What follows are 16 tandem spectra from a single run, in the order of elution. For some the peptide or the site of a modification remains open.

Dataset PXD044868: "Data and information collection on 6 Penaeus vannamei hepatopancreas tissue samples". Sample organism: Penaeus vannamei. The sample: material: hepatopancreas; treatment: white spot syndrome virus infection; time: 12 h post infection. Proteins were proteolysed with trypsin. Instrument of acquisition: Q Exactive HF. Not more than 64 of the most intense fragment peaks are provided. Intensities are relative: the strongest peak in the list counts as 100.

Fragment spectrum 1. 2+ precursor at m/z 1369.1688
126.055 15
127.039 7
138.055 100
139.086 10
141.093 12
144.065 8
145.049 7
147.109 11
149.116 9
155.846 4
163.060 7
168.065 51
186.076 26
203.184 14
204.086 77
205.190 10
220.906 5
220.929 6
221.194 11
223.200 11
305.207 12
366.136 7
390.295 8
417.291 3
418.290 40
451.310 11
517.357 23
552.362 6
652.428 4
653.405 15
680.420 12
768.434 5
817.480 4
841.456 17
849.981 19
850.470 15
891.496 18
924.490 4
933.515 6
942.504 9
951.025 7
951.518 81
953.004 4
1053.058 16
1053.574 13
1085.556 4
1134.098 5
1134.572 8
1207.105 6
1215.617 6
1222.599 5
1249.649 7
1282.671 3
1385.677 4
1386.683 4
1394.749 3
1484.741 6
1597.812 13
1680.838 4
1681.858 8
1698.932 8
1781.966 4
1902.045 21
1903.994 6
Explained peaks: 138.055 (HexNAc fragment oxonium), 144.065 (HexNAc fragment oxonium), 168.065 (HexNAc-2H2O oxonium), 186.076 (HexNAc-H2O oxonium), 204.086 (HexNAc oxonium), 305.207 (whole tag), 366.136 (HexHexNAc oxonium), 390.295 (a(1)), 418.290 (b(1)), 451.310 (y(1)), 517.357 (b(2)), 552.362 (y(2)), 652.428 (a(3)), 653.405 (y(3)), 680.420 (b(3)), 768.434 (y(4)), 817.480 (b(4)), 849.981 (Y0++), 951.518 (Y1++), 1053.058 (Y2++), 1134.098 (Y3++), 1698.932 (Y0), 1902.045 (Y1)
Peptide call: [iTRAQ8plex]-IVYHNDTTK[iTRAQ8plex] plus an N-glycan near 1038 Da; its composition is open
Posterior probability: 90%

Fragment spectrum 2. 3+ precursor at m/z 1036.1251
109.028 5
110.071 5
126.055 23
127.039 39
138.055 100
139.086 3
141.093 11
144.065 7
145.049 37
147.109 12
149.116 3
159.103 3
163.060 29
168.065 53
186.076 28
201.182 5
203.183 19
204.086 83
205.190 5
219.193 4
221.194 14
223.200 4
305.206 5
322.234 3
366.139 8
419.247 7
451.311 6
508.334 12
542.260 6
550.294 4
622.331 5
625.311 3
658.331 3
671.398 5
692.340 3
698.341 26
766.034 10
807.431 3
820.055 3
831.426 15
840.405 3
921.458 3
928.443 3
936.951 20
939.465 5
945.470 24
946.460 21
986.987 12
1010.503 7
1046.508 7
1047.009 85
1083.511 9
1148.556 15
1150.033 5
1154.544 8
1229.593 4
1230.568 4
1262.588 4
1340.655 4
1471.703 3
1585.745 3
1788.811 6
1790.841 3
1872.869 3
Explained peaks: 110.071 (immonium H), 138.055 (HexNAc fragment oxonium), 144.065 (HexNAc fragment oxonium), 168.065 (HexNAc-2H2O oxonium), 186.076 (HexNAc-H2O oxonium), 204.086 (HexNAc oxonium), 366.139 (HexHexNAc oxonium), 419.247 (b(1)), 451.311 (y(1)), 508.334 (y(2)), 542.260 (y(6)++), 550.294 (b(2)), 671.398 (y(3)), 698.341 (Y1+++), 766.034 (Y2+++), 807.431 (b(5)), 820.055 (Y3+++), 831.426 (y(4)), 928.443 (y(5)-H2O), 945.470 (Y0++), 946.460 (y(5)), 1047.009 (Y1++), 1083.511 (y(6)), 1148.556 (Y2++), 1154.544 (y(7)), 1229.593 (Y3++), 1340.655 (y(9)), 1471.703 (y(10))
Peptide call: [iTRAQ8plex]-N[Glycan:HexNAc2Hex5]MSVAHDC[Carbamidomethyl]YGK[iTRAQ8plex]
Posterior probability: 90%
Mass error: -2.5 ppm; Matched intensity: 63%

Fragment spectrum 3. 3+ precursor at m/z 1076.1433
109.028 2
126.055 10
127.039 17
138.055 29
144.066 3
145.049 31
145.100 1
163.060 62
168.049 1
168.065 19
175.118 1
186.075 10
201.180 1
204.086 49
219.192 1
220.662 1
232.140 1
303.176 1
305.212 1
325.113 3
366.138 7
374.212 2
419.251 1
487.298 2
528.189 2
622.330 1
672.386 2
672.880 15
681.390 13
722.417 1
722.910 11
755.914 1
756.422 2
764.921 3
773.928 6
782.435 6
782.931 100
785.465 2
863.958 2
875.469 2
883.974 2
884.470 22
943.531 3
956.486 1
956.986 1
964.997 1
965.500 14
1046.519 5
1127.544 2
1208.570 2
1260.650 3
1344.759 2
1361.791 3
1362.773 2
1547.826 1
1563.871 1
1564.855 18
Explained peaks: 138.055 (HexNAc fragment oxonium), 144.066 (HexNAc fragment oxonium), 168.065 (HexNAc-2H2O oxonium), 175.118 (y(1)), 186.075 (HexNAc-H2O oxonium), 204.086 (HexNAc oxonium), 232.140 (y(2)), 303.176 (y(3)), 305.212 (whole tag), 366.138 (HexHexNAc oxonium), 374.212 (y(4)), 419.251 (b(1)), 487.298 (y(5)), 528.189 (Hex2HexNAc oxonium), 681.390 (Y0++), 782.931 (Y1++), 785.465 (y(9)), 884.470 (Y2++), 943.531 (y(11)), 965.500 (Y3++), 1046.519 (Y4++), 1127.544 (Y5++), 1361.791 (Y0), 1564.855 (Y1)
Peptide call: [iTRAQ8plex]-N[Glycan:HexNAc2Hex9]GTGGAILAAGR
Posterior probability: 90%
Mass error: +0.3 ppm; Matched intensity: 61%

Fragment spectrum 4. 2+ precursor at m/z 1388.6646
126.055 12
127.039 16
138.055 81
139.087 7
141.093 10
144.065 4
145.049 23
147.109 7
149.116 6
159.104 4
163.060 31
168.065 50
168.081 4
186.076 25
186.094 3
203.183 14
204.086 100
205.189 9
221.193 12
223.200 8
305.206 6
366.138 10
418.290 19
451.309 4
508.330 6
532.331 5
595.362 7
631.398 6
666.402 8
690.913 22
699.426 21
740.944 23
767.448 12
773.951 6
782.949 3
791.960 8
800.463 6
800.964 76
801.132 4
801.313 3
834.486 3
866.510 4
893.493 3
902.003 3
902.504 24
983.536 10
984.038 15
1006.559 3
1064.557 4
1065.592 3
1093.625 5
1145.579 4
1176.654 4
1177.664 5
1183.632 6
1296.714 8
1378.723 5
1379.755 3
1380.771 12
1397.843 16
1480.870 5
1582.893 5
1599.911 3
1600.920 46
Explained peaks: 138.055 (HexNAc fragment oxonium), 144.065 (HexNAc fragment oxonium), 168.065 (HexNAc-2H2O oxonium), 186.076 (HexNAc-H2O oxonium), 204.086 (HexNAc oxonium), 305.206 (whole tag), 366.138 (HexHexNAc oxonium), 418.290 (b(1)), 451.309 (y(1)), 508.330 (y(2)), 532.331 (b(2)), 595.362 (y(3)), 631.398 (b(3)), 666.402 (y(4)), 699.426 (Y0++), 767.448 (y(5)), 800.964 (Y1++), 866.510 (y(6)), 902.504 (Y2++), 1064.557 (Y4++), 1145.579 (Y5++), 1397.843 (Y0), 1600.920 (Y1)
Peptide call: [iTRAQ8plex]-IN[Glycan:HexNAc2Hex6]VTASGK[iTRAQ8plex]
Posterior probability: 90%
Mass error: -4.0 ppm; Matched intensity: 61%

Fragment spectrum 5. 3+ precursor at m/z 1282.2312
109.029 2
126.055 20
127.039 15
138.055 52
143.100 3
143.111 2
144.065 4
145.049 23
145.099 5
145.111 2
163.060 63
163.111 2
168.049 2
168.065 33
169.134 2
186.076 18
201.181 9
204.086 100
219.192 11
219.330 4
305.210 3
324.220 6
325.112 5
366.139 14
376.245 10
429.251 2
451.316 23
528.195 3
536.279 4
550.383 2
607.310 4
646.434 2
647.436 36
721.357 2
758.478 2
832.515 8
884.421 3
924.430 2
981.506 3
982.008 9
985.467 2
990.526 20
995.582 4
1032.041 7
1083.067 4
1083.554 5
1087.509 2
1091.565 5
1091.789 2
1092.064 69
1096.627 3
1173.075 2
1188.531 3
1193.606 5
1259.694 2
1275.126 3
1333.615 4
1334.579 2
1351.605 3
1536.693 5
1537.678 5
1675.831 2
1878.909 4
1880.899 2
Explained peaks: 138.055 (HexNAc fragment oxonium), 144.065 (HexNAc fragment oxonium), 168.065 (HexNAc-2H2O oxonium), 186.076 (HexNAc-H2O oxonium), 204.086 (HexNAc oxonium), 305.210 (whole tag), 324.220 (y(3)++), 366.139 (HexHexNAc oxonium), 376.245 (b(1)), 451.316 (y(1)), 528.195 (Hex2HexNAc oxonium), 536.279 (b(2)), 550.383 (y(2)), 607.310 (b(3)), 647.436 (y(3)), 721.357 (b(4)), 832.515 (y(5)), 884.421 (b(5)), 985.467 (b(6)), 990.526 (Y0++), 995.582 (y(6)), 1092.064 (Y1++), 1096.627 (y(7)), 1188.531 (b(8)-NH3), 1193.606 (Y2++), 1259.694 (y(8)), 1333.615 (b(9))
Peptide call: [iTRAQ8plex]-AC[Carbamidomethyl]AN[Glycan:HexNAc2Hex9]YTYGQPVK[iTRAQ8plex]
Posterior probability: 90%
Mass error: -0.5 ppm; Matched intensity: 64%

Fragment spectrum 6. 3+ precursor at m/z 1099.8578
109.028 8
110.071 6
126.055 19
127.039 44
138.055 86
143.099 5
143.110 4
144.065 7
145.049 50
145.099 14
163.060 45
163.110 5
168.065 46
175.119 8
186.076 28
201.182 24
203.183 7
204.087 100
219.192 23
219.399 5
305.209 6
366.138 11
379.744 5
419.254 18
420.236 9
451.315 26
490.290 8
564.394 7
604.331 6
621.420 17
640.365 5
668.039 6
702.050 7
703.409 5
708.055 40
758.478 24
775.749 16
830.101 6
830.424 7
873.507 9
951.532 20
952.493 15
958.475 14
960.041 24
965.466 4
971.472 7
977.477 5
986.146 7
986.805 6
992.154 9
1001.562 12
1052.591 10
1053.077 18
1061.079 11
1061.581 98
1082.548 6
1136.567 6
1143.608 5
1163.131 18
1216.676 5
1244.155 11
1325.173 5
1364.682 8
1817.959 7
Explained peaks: 110.071 (immonium H), 138.055 (HexNAc fragment oxonium), 144.065 (HexNAc fragment oxonium), 168.065 (HexNAc-2H2O oxonium), 186.076 (HexNAc-H2O oxonium), 204.087 (HexNAc oxonium), 305.209 (whole tag), 366.138 (HexHexNAc oxonium), 379.744 (y(4)++), 419.254 (b(1)), 451.315 (y(1)), 490.290 (b(2)), 564.394 (y(2)), 604.331 (b(3)), 621.420 (y(3)), 640.365 (Y0+++), 708.055 (Y1+++), 758.478 (y(4)), 775.749 (Y2+++), 873.507 (y(5)), 960.041 (Y0++), 1061.581 (Y1++), 1216.676 (y(8)), 1325.173 (Y4++)
Peptide call: [iTRAQ8plex]-NAN[Glycan:HexNAc2Hex6]VTEIDHGLK[iTRAQ8plex]
Posterior probability: 90%
Mass error: +0.8 ppm; Matched intensity: 55%

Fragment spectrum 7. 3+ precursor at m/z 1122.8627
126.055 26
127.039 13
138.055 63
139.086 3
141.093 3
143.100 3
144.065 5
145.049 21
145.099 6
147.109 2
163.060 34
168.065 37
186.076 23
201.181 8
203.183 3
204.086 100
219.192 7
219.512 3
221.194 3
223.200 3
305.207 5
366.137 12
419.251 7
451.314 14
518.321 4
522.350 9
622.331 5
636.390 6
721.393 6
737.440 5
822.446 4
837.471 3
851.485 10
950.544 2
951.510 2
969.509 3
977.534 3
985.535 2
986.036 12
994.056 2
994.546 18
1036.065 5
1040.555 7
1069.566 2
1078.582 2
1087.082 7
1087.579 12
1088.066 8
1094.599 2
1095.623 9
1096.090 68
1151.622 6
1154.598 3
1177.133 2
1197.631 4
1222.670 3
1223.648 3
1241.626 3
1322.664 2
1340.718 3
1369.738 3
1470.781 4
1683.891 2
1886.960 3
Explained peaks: 138.055 (HexNAc fragment oxonium), 144.065 (HexNAc fragment oxonium), 168.065 (HexNAc-2H2O oxonium), 186.076 (HexNAc-H2O oxonium), 204.086 (HexNAc oxonium), 305.207 (whole tag), 366.137 (HexHexNAc oxonium), 419.251 (b(1)), 451.314 (y(1)), 518.321 (b(2)), 522.350 (y(2)), 636.390 (y(3)), 737.440 (y(4)), 837.471 (b(5)), 851.485 (y(5)), 950.544 (y(6)), 951.510 (b(7)), 994.546 (Y0++), 1094.599 (y(8)), 1096.090 (Y1++), 1151.622 (y(9)), 1197.631 (Y2++), 1222.670 (y(10)), 1369.738 (y(11)), 1470.781 (y(12))
Peptide call: [iTRAQ8plex]-N[Glycan:HexNAc2Hex6]VTFAGGSVNTNAK[iTRAQ8plex]
Posterior probability: 90%
Mass error: -1.3 ppm; Matched intensity: 62%

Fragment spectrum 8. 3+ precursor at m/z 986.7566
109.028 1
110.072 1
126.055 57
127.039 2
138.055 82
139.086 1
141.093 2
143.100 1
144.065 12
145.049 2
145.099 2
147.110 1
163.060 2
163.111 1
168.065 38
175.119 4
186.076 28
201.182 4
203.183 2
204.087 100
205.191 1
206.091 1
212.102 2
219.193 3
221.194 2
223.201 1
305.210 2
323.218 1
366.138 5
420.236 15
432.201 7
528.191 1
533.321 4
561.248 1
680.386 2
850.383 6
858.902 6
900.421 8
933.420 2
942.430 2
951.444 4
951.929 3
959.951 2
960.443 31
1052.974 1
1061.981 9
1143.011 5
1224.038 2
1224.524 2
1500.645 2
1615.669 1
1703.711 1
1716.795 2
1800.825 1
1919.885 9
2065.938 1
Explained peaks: 138.055 (HexNAc fragment oxonium), 144.065 (HexNAc fragment oxonium), 168.065 (HexNAc-2H2O oxonium), 175.119 (y(1)), 186.076 (HexNAc-H2O oxonium), 204.087 (HexNAc oxonium), 305.210 (whole tag), 366.138 (HexHexNAc oxonium), 420.236 (b(1)), 432.201 (y(3)), 528.191 (Hex2HexNAc oxonium), 533.321 (b(2)), 561.248 (y(4)), 680.386 (b(3)), 858.902 (Y0++), 960.443 (Y1++), 1061.981 (Y2++), 1143.011 (Y3++), 1224.038 (Y4++), 1716.795 (Y0), 1919.885 (Y1), 2065.938 (Y1+Fuc)
Peptide call: [iTRAQ8plex]-DIFTN[Glycan:HexNAc3Hex3Fuc1]TC[Carbamidomethyl]EPC[Carbamidomethyl]R
Posterior probability: 90%
Mass error: +0.7 ppm; Matched intensity: 74%

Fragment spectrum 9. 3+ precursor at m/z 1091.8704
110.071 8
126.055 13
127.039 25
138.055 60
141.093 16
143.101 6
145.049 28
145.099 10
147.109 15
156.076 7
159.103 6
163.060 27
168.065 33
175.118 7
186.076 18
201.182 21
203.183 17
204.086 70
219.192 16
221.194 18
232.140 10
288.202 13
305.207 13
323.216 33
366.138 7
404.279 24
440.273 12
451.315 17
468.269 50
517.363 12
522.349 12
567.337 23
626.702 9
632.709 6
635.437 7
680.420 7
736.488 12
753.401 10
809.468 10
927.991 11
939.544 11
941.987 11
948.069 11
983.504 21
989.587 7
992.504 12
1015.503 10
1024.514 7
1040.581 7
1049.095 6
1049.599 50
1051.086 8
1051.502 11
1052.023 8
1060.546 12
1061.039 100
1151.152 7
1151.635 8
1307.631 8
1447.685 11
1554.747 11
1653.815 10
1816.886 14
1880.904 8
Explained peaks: nothing assigned
Peptide call: no confident match

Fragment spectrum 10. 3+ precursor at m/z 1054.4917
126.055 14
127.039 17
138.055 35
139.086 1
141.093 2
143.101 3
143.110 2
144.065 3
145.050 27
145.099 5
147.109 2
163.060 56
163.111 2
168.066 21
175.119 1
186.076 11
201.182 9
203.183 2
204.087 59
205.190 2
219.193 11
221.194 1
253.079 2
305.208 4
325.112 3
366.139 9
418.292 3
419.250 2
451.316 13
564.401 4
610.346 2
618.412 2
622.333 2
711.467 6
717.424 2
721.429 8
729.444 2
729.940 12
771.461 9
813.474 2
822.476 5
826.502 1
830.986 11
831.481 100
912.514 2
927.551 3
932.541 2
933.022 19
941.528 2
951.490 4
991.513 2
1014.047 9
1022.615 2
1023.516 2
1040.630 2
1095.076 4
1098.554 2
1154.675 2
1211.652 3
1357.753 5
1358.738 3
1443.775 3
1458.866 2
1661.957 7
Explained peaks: 138.055 (HexNAc fragment oxonium), 144.065 (HexNAc fragment oxonium), 168.066 (HexNAc-2H2O oxonium), 186.076 (HexNAc-H2O oxonium), 204.087 (HexNAc oxonium), 366.139 (HexHexNAc oxonium), 419.250 (b(1)), 451.316 (y(1)), 564.401 (y(2)), 711.467 (y(3)), 729.940 (Y0++), 826.502 (y(4)), 831.481 (Y1++), 927.551 (y(5)), 933.022 (Y2++), 1014.047 (Y3++), 1022.615 (y(6)-H2O), 1040.630 (y(6)), 1095.076 (Y4++), 1458.866 (Y0), 1661.957 (Y1)
Peptide call: [iTRAQ8plex]-N[Glycan:HexNAc2Hex8]ITDFIK[iTRAQ8plex]
Posterior probability: 90%
Mass error: +0.5 ppm; Matched intensity: 57%

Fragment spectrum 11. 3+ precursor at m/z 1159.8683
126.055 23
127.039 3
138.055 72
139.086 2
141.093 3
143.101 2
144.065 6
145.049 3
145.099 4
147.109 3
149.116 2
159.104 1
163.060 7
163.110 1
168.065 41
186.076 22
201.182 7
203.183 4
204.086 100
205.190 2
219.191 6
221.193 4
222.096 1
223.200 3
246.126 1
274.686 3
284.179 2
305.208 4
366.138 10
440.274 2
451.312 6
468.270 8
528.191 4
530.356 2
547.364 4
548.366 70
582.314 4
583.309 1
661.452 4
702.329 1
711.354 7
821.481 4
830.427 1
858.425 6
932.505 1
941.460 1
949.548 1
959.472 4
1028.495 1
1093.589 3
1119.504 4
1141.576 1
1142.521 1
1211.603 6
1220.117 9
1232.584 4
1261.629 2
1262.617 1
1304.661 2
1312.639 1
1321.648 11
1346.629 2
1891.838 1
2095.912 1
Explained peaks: 138.055 (HexNAc fragment oxonium), 144.065 (HexNAc fragment oxonium), 168.065 (HexNAc-2H2O oxonium), 186.076 (HexNAc-H2O oxonium), 204.086 (HexNAc oxonium), 274.686 (y(2)++), 305.208 (whole tag), 366.138 (HexHexNAc oxonium), 440.274 (a(1)), 451.312 (y(1)), 468.270 (b(1)), 528.191 (Hex2HexNAc oxonium), 530.356 (y(2)-H2O), 548.366 (y(2)), 582.314 (b(2)), 661.452 (y(3)), 711.354 (b(3)), 821.481 (y(4)), 830.427 (a(4)), 858.425 (b(4)), 932.505 (y(5)-NH3), 941.460 (b(5)-H2O), 949.548 (y(5)), 959.472 (b(5)), 1093.589 (y(7)), 1119.504 (b(6)), 1220.117 (Y0++), 1232.584 (b(7)), 1321.648 (Y1++), 1346.629 (b(8)), 1891.838 (b(13))
Peptide call: [iTRAQ8plex]-YNEFTC[Carbamidomethyl]LNGSQC[Carbamidomethyl]IPK[iTRAQ8plex], glycosylated (about 1038 Da of glycan, composition uncertain)
Posterior probability: 90%

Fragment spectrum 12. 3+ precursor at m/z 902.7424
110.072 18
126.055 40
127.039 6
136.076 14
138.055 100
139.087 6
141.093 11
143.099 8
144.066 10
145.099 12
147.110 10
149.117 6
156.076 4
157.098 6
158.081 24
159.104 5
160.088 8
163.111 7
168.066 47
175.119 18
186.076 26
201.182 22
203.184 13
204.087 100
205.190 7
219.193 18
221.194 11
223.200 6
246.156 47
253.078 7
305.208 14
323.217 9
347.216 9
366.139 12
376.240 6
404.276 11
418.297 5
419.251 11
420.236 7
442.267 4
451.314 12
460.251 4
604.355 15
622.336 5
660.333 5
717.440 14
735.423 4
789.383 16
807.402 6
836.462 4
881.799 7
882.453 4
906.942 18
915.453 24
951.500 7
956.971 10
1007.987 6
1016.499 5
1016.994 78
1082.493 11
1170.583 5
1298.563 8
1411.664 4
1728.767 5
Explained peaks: 138.055 (HexNAc fragment oxonium), 144.066 (HexNAc fragment oxonium), 168.066 (HexNAc-2H2O oxonium), 175.119 (y(1)), 186.076 (HexNAc-H2O oxonium), 204.087 (HexNAc oxonium), 246.156 (y(2)), 366.139 (HexHexNAc oxonium), 419.251 (b(1)), 460.251 (y(4)), 660.333 (y(6)), 789.383 (y(7)-H2O), 807.402 (y(7)), 915.453 (Y0++), 1016.994 (Y1++), 1082.493 (y(10)), 1170.583 (b(8)), 1298.563 (y(12)), 1411.664 (y(13))
Peptide call: [iTRAQ8plex]-NITDSGMFAEVDAR carrying about 876 Da of N-glycan of unsettled composition
Posterior probability: 90%

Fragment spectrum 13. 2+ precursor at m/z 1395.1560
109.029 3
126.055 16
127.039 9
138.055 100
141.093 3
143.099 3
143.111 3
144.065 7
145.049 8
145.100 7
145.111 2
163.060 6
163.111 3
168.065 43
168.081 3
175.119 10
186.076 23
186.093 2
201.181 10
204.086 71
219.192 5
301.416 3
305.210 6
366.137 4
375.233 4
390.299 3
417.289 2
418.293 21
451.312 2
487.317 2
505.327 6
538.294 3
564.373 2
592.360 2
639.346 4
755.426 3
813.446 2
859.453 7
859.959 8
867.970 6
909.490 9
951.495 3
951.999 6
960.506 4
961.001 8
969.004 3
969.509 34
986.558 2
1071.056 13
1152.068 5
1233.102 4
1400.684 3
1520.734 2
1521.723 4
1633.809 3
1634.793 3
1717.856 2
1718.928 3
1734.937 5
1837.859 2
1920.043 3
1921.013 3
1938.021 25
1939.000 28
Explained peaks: 138.055 (HexNAc fragment oxonium), 144.065 (HexNAc fragment oxonium), 168.065 (HexNAc-2H2O oxonium), 175.119 (y(1)), 186.076 (HexNAc-H2O oxonium), 204.086 (HexNAc oxonium), 305.210 (whole tag), 366.137 (HexHexNAc oxonium), 375.233 (y(3)), 390.299 (a(1)), 418.293 (b(1)), 487.317 (b(2)-H2O), 505.327 (b(2)), 538.294 (y(4)), 564.373 (a(3)), 592.360 (b(3)), 639.346 (y(5)), 755.426 (b(4)), 867.970 (Y0++), 969.509 (Y1++), 1071.056 (Y2++), 1152.068 (Y3++), 1233.102 (Y4++), 1734.937 (Y0), 1938.021 (Y1)
Peptide call: [iTRAQ8plex]-LSSYGGN[Glycan:HexNAc2Hex4]LTYSLR
Posterior probability: 90%
Mass error: +0.7 ppm; Matched intensity: 67%

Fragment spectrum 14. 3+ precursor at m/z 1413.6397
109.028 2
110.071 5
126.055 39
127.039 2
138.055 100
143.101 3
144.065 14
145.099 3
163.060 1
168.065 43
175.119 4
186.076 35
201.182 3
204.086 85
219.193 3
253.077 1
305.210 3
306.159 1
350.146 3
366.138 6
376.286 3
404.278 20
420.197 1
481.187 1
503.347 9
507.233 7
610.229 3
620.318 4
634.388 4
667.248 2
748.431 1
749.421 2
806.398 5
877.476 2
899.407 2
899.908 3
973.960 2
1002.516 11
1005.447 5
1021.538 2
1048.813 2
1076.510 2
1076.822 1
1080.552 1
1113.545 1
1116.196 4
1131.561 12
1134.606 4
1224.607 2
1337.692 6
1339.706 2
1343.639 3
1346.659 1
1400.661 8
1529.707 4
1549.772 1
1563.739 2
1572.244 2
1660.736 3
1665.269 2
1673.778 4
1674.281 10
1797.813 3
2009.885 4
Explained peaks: 110.071 (immonium H), 138.055 (HexNAc fragment oxonium), 144.065 (HexNAc fragment oxonium), 168.065 (HexNAc-2H2O oxonium), 175.119 (y(1)), 186.076 (HexNAc-H2O oxonium), 204.086 (HexNAc oxonium), 305.210 (whole tag), 306.159 (y(2)), 350.146 (int(PDH)), 366.138 (HexHexNAc oxonium), 376.286 (a(1)), 404.278 (b(1)), 420.197 (y(3)), 481.187 (int(PDHM)), 503.347 (b(2)), 507.233 (y(4)), 610.229 (int(PDHME)), 620.318 (y(5)), 634.388 (b(3)), 667.248 (int(PDHMEG)), 748.431 (b(4)), 806.398 (y(6)), 877.476 (b(5)), 899.407 (y(15)++), 899.908 (y(15)++ iso1), 1002.516 (y(8)), 1005.447 (y(17)++), 1021.538 (b(7)), 1113.545 (y(9)-H2O), 1116.196 (Y1+++), 1131.561 (y(9)), 1134.606 (b(8)), 1343.639 (y(11)), 1400.661 (y(12)), 1529.707 (y(13)), 1572.244 (Y0++), 1660.736 (y(14)), 1673.778 (Y1++), 1674.281 (Y1++ iso1), 1797.813 (y(15)), 2009.885 (y(17))
Peptide call: [iTRAQ8plex]-VVMN[Glycan:HexNAc3Hex3]ESGIPDHMEGPDEPVWISNMR
Posterior probability: 90%
Mass error: +4.2 ppm; Matched intensity: 84%

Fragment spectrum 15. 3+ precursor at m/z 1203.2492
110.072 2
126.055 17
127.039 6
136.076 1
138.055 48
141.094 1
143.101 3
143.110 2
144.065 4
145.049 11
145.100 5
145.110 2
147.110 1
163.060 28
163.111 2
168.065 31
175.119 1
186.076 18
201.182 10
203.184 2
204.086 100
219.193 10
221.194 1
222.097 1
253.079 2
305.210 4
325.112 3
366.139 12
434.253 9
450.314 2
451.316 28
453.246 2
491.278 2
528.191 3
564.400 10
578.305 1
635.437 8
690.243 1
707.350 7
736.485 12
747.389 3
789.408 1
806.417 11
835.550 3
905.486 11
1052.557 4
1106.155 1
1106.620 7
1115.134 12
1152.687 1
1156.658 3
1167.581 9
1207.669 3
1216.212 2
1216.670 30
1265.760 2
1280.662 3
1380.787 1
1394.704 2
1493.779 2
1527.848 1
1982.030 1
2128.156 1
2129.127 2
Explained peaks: 138.055 (HexNAc fragment oxonium), 144.065 (HexNAc fragment oxonium), 168.065 (HexNAc-2H2O oxonium), 186.076 (HexNAc-H2O oxonium), 204.086 (HexNAc oxonium), 305.210 (whole tag), 366.139 (HexHexNAc oxonium), 434.253 (b(1)), 451.316 (y(1)), 491.278 (b(2)), 528.191 (Hex2HexNAc oxonium), 564.400 (y(2)), 578.305 (b(3)), 635.437 (y(3)), 707.350 (b(4)), 736.485 (y(4)), 806.417 (b(5)), 835.550 (y(5)), 905.486 (b(6)), 1052.557 (b(7)), 1115.134 (Y0++), 1167.581 (b(8)), 1216.670 (Y1++), 1280.662 (b(9)), 1394.704 (b(10)), 1493.779 (b(11))
Peptide call: [iTRAQ8plex]-EGSEVVFDLN[Glycan:HexNAc2Hex6]VTAIK[iTRAQ8plex]
Posterior probability: 90%
Mass error: -0.4 ppm; Matched intensity: 72%

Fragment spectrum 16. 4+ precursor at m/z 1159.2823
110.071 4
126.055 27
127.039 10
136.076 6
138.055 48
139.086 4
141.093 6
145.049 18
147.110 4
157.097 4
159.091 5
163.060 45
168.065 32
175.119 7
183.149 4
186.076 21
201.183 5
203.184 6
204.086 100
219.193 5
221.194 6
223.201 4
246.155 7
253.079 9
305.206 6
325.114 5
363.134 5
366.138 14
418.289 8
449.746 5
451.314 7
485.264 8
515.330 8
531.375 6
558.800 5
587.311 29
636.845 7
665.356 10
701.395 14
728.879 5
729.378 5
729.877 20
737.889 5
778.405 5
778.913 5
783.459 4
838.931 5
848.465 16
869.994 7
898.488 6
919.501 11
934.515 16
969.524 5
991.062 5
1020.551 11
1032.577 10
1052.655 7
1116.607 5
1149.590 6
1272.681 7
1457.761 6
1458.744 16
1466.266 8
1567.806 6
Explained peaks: 110.071 (immonium H), 138.055 (HexNAc fragment oxonium), 157.097 (int(GV)), 168.065 (HexNAc-2H2O oxonium), 175.119 (y(1)), 186.076 (HexNAc-H2O oxonium), 204.086 (HexNAc oxonium), 246.155 (y(2)), 366.138 (HexHexNAc oxonium), 418.289 (b(1)), 449.746 (b(5)++), 485.264 (b(6)++), 515.330 (y(5)), 531.375 (b(2)), 558.800 (b(7)++), 587.311 (b(8)++), 636.845 (b(9)++), 665.356 (b(10)++), 701.395 (y(7)), 728.879 (y(14)-NH3++), 729.378 (y(14)-NH3++ iso1), 729.877 (b(11)++), 778.405 (b(12)++), 778.913 (b(12)++ iso1), 783.459 (b(4)), 848.465 (y(8)), 898.488 (b(5)), 919.501 (y(9)), 969.524 (b(6)), 1020.551 (y(10)), 1116.607 (b(7)), 1149.590 (y(11)), 1272.681 (b(9)), 1458.744 (b(11)), 1466.266 (Y0++), 1567.806 (Y1++)
Peptide call: [iTRAQ8plex]-LLHDDAFGVGEPLN[Glycan:HexNAc2Hex8]ETAFGEGLVAR
Posterior probability: 90%
Mass error: +2.3 ppm; Matched intensity: 66%